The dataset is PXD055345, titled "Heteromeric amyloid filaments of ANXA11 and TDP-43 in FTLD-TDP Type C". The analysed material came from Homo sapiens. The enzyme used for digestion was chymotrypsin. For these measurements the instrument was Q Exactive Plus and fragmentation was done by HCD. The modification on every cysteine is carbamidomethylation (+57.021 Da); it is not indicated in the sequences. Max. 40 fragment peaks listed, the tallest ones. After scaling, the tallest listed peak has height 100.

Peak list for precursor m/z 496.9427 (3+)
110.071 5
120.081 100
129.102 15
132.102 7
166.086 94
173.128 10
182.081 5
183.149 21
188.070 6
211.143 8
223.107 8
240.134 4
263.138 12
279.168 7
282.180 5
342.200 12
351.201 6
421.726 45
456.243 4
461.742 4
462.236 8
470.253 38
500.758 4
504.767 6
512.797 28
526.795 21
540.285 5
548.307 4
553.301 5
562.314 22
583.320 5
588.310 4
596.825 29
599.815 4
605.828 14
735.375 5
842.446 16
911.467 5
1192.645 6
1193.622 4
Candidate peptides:
* KGRPTSTNPIASIF, 0.90
Modifications: none; Theoretical neutral mass: 1487.8096 Da; Share of listed intensity explained: 71%; Backbone bonds with an ion: 6 of 13; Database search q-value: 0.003; Specificity: one end was not made by the enzyme; Residues the ladder does not order: K1-N8
Peaks accounted for: 120.081 -> F immonium; 166.086 -> y1; 421.726 -> b8^2; 470.253 -> b9^2; 596.825 -> b12-H2O^2; 562.314 -> b11^2; 526.795 -> b10^2; 183.149 -> internal PI-CO; 842.446 -> b8; 605.828 -> b12^2; 211.143 -> internal PI; 279.168 -> y2; 1192.645 -> b12-H2O; 282.180 -> internal PIA; 1193.622 -> b12-NH3; 461.742 -> b9-NH3^2